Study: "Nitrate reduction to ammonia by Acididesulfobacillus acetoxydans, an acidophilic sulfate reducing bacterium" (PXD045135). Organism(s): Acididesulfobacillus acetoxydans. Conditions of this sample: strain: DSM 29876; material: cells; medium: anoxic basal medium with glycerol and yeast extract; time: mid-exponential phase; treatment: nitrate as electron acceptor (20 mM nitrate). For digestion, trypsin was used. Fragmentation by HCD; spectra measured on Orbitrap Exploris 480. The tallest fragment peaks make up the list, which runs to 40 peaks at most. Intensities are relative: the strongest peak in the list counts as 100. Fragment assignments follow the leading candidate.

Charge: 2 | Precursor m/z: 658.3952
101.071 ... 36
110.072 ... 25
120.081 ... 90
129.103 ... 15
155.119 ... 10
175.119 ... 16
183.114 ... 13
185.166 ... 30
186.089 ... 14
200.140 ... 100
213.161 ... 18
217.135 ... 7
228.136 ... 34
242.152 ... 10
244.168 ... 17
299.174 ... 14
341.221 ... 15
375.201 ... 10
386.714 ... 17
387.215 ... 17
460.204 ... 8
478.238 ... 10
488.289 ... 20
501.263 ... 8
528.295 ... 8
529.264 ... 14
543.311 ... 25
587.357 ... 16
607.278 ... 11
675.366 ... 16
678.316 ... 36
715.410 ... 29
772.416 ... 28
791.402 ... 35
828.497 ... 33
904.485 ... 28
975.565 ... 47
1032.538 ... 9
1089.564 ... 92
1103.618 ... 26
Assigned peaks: immonium Q at 101.071; immonium F at 120.081; y1 at 175.119; a2 at 185.166; b2 at 213.161; b3 at 341.221; y3 at 375.201; b4 at 488.289; y9-18^2+ at 543.311; y5 at 587.357; y6 at 715.410; b7 at 828.497; y8 at 975.565; y9 at 1103.618
Top hit: VLQFLQVLAER, 0.99
Elemental formula: C61H102N16O16
Calculated mass: 1314.7660 Da
Error: +7.5 ppm
Intensity explained: 41%
Cleavages seen: 8 of 10
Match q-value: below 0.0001
Protein match: MarR-type HTH domain protein (DEACI_0139, A0A8S0VVH8)
Organism: Acididesulfobacillus acetoxydans
Precursor neutral mass: 1314.776 Da
Likely interfering peptide: NIGQLIAEAMEK (2+), giving b2 at 228.136; y4 at 478.238; y5 at 607.278; y6 at 678.316; y7 at 791.402; y8 at 904.485; y9 at 1032.538; y10 at 1089.564